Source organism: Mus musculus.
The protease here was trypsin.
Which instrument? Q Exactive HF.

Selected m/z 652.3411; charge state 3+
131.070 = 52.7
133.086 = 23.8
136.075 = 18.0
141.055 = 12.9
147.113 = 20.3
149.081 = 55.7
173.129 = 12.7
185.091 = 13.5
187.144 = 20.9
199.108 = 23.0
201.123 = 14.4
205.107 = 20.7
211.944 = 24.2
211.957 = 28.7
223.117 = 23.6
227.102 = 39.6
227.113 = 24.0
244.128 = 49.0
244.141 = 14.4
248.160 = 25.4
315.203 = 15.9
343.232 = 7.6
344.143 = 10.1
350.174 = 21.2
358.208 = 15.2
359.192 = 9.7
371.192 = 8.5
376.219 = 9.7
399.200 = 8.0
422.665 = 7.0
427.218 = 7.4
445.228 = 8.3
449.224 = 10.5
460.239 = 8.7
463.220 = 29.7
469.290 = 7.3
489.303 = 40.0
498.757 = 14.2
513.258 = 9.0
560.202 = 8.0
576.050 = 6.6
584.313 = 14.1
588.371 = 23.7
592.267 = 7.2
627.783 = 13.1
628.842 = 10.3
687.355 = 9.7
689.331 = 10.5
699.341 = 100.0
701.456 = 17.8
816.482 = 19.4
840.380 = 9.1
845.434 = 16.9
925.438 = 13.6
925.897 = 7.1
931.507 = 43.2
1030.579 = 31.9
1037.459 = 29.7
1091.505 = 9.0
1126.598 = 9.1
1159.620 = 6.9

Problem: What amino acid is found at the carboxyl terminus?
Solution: K = lysine.

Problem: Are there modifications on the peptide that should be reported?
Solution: None.

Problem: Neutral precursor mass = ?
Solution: With 1.00728 as the proton mass, (m/z − 1.00728) × 3 = 1954.001 Da.

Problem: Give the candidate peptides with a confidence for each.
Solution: SRPKDDPEVDDLVLQTK - 0.99

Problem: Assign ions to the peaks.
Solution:
y1	147.113
y2	248.160
y3	376.219
y4	489.303
y5	588.371
y6	701.456
y7	816.482
y8	931.507
y9	1030.579
y10	1159.620
y11^2+	628.842
b2	244.141
b4	469.290
b5	584.313
b6	699.341
b6^2+	350.174
b8	925.438
b8^2+	463.220
b11^2+	627.783
y3-H2O	358.208
y3-NH3	359.192
b2-NH3	227.113
int(PE-CO)	199.108
int(PE)	227.102
int(KD)	244.128
int(EVD)	344.143

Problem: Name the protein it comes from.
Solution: Tyrosine-protein kinase BAZ1B (Baz1b, Q9Z277), residues 1315 to 1331.